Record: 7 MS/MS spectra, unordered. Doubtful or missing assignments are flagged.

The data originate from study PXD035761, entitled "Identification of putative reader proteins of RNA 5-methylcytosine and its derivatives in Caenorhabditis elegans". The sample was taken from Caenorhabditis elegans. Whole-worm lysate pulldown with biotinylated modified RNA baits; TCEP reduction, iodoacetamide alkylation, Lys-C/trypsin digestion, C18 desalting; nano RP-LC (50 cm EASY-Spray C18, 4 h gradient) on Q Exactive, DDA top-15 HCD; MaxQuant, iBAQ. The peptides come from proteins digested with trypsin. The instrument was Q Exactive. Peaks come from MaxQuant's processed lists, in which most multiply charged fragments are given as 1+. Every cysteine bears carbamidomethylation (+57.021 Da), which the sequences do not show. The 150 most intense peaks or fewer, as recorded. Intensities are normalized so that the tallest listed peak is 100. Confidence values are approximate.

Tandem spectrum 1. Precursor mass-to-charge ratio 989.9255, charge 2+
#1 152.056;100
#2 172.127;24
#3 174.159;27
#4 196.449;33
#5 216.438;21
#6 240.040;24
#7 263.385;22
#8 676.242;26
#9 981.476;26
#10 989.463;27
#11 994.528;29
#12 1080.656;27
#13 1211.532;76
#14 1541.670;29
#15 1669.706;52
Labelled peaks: 981.476 b8; 1211.532 b10; 1541.670 b13; 1669.706 b14
Peptide: GSYRFEQIDDQSDQFGS (prob. 90%)

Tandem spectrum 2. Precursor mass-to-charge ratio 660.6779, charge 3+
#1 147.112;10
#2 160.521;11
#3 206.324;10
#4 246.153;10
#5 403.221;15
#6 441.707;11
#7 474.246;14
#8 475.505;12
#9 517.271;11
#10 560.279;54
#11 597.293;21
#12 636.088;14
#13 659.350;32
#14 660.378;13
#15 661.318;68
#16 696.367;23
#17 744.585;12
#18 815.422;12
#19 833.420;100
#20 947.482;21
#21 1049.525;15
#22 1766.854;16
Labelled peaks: 147.112 y1; 947.482 y9; 474.246 y9^2; 597.293 b5; 696.367 b6; 833.420 b7; 517.271 b9^2; 815.422 b7-H2O
Peptide: DLRPDVHVTPFEEGVAAK (prob. 90%)

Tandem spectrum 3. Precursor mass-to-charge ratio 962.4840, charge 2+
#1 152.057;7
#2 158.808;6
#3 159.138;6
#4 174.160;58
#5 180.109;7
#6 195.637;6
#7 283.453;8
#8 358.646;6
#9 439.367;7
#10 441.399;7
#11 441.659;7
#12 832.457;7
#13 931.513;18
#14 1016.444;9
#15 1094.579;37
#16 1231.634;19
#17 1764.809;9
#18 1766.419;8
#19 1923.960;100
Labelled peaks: 832.457 y7; 931.513 y8; 1094.579 y9; 1231.634 y10; 1923.960 prec
Peptide: LTAEFMHYVIESQSLR (prob. 90%)

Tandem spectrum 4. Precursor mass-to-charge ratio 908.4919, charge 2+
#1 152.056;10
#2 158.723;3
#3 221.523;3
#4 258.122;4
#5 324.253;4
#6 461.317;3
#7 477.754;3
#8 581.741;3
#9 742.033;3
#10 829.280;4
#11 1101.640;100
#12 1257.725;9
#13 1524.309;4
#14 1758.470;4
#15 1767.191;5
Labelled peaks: 1101.640 y10; 1257.725 y12; 258.122 b2
Peptide: WASDVGVPISALIFANR (prob. 60%)

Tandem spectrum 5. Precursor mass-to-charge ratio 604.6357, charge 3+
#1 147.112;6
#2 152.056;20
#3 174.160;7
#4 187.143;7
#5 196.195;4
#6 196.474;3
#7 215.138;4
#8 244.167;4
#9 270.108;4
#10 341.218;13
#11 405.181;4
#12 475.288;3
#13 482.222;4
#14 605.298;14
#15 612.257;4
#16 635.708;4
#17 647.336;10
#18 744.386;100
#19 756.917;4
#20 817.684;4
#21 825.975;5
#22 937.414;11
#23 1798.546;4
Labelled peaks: 147.112 y1; 475.288 y5; 647.336 y7; 744.386 y8; 937.414 b8-H2O; 187.143 int. TI-CO; 215.138 int. TI; 270.108 int. PGD
Peptide: SDNWHTITLPGDVAASK (prob. 90%)

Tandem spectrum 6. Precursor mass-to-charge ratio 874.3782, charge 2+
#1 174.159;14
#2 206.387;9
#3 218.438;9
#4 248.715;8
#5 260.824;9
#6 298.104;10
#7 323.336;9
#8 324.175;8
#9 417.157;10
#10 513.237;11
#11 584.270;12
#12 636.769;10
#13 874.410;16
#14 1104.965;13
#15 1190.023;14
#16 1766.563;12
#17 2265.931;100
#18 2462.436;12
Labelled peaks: 513.237 b5; 584.270 b6
Peptide: NPEATASSFTEDGYMK (prob. 60%)

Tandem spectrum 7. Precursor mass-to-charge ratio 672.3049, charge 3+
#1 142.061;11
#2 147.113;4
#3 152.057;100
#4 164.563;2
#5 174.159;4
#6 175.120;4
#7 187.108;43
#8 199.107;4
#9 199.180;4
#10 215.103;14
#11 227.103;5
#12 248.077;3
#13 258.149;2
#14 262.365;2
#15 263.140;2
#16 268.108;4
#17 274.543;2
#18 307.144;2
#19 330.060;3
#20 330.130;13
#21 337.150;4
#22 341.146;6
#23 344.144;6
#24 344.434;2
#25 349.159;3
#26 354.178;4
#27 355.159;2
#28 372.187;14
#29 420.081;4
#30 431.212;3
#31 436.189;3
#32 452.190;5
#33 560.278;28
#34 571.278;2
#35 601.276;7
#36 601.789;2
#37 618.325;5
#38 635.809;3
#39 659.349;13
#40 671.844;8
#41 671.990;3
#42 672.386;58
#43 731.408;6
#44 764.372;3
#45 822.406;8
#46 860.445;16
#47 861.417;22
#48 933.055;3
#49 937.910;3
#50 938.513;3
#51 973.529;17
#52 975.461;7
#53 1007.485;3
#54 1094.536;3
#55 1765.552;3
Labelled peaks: 147.113 y1; 307.144 y2; 764.372 y6; 861.417 y7; 431.212 y7^2; 975.461 y8; 601.276 y10^2; 215.103 b2; 330.130 b3; 187.108 a2; 341.146 int. NPE; 344.144 int. DVE; 354.178 int. AANP
Peptide: DVDVEAANPENPETNICK (prob. 90%)